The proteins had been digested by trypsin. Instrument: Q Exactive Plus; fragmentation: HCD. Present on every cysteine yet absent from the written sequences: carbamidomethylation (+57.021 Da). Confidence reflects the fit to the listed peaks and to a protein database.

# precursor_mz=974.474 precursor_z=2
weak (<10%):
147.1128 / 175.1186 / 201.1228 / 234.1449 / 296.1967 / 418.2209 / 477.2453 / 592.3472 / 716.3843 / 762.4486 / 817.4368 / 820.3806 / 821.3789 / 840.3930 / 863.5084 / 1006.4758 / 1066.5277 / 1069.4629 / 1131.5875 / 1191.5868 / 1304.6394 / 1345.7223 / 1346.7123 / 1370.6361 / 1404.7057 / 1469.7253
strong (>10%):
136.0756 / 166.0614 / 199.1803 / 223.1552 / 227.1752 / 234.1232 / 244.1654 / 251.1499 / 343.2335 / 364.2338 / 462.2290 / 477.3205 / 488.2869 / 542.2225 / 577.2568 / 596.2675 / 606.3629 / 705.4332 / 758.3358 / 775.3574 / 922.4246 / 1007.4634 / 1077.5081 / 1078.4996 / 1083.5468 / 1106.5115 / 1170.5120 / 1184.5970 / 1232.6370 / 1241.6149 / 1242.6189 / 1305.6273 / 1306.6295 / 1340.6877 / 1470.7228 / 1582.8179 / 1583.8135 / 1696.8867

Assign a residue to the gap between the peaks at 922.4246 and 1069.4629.
The gap equals 147.0383 and corresponds to methionine (M) with oxidation, which has a residue mass of 147.0354.

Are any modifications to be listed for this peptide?
Yes, the following: oxidation on M9 and deamidation on N13.

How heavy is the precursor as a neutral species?
The expression (m/z − 1.00728) × 2 evaluates to 1946.933 Da.

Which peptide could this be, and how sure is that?
LIYSTSLTM(+15.99)FPTN(+0.98)NNSK, probability 90%

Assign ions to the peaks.
mz,ion
147.1128,y(1)
234.1449,y(2)
462.2290,y(4)
577.2568,y(5)
775.3574,y(7)
922.4246,y(8)
1069.4629,y(9)
1170.5120,y(10)
1370.6361,y(12)
227.1752,b(2)
758.3358,y(7)-NH3
1106.5115,y(10)-CH4SO
1306.6295,y(12)-CH4SO
199.1803,a(2)
542.2225,PTN(+0.98)NN internal
136.0756,Imm-Y

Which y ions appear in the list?
y1, y2, y4, y5, y7, y8, y9, y10 and y12.

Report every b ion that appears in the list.
b2.